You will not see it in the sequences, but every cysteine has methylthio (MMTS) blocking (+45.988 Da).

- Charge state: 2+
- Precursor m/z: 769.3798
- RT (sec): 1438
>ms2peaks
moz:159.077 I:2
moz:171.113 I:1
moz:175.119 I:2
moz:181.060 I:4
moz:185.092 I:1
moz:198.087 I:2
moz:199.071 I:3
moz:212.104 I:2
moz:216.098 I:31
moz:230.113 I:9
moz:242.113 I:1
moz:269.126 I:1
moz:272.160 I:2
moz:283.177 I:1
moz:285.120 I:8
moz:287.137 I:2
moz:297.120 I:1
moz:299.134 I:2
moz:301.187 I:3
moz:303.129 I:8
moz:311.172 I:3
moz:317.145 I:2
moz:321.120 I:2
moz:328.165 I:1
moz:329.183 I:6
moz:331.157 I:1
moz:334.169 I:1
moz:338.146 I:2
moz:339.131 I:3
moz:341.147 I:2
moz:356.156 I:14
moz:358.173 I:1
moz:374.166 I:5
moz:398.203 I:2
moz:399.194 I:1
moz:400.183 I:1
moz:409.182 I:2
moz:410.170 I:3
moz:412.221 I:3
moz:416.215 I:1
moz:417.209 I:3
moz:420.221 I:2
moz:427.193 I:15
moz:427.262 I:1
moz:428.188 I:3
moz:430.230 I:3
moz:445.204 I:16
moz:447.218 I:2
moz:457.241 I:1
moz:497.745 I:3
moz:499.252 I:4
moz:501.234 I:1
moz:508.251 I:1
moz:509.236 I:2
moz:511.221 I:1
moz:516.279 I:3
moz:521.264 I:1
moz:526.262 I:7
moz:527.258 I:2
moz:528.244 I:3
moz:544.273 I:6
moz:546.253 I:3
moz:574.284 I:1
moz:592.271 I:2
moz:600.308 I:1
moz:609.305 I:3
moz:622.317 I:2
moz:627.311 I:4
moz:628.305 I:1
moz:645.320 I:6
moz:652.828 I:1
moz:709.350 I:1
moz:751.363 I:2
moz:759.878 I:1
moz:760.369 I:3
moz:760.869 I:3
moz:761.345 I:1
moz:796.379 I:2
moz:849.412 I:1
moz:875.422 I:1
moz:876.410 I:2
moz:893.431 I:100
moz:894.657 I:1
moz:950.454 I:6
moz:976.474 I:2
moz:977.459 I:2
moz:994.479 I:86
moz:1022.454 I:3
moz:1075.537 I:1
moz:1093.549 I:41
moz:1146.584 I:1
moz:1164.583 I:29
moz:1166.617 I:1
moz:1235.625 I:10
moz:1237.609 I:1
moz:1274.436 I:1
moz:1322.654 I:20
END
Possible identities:
- SQSAAVTPSSTTSSAR (confident)
PTMs: none
Elemental formula: C60H104N20O27
Monoisotopic mass: 1536.7380 Da
Mass error: +4.6 ppm
Explained intensity: 84%
Organism: Rattus norvegicus
Observed mass: 1536.745 Da
Peak identities: 175.12 is y1 +R; 420.22 is y4 +SSA; 521.26 is y5 +T; 622.32 is y6 +T; 709.35 is y7 +S; 796.38 is y8 +S; 893.43 is y9 +P; 447.22 is y9^2; 994.48 is y10 +T; 497.75 is y10^2; 1093.55 is y11 +V; 1164.58 is y12 +A; 1235.63 is y13 +A; 1322.65 is y14 +S; 216.10 is b2 +SQ; 303.13 is b3 +S; 374.17 is b4 +A; 445.20 is b5 +A; 544.27 is b6 +V; 645.32 is b7 +T; 875.42 is y9-18; 876.41 is y9-17; 976.47 is y10-18; 977.46 is y10-17; 1075.54 is y11-18; 1146.58 is y12-18; 574.28 is y12-17^2; 609.31 is y13-18^2; 652.83 is y14-18^2; 198.09 is b2-18; 199.07 is b2-17; 285.12 is b3-18; 356.16 is b4-18; 427.19 is b5-18; 526.26 is b6-18; 627.31 is b7-18; 417.21 is a5; 516.28 is a6; 760.37 is p-18^2; 760.87 is p-17^2; 159.08 is internal SA; 171.11 is internal AV; 185.09 is internal PS; 212.10 is internal SAA-18; 230.11 is internal SAA; 269.13 is internal QSA-18; 272.16 is internal AVT; 287.14 is internal QSA; 329.18 is internal SAAV; 358.17 is internal QSAA

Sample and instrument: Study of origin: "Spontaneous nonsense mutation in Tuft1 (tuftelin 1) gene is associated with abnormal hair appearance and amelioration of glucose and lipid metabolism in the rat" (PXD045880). Species of origin: Rattus norvegicus. Experimental condition: strain: BXH6 recombinant inbred; material: liver; genotype: Tuft1 nonsense mutant. Digestion was done with trypsin. How were the spectra acquired? On Orbitrap Exploris 480, using HCD.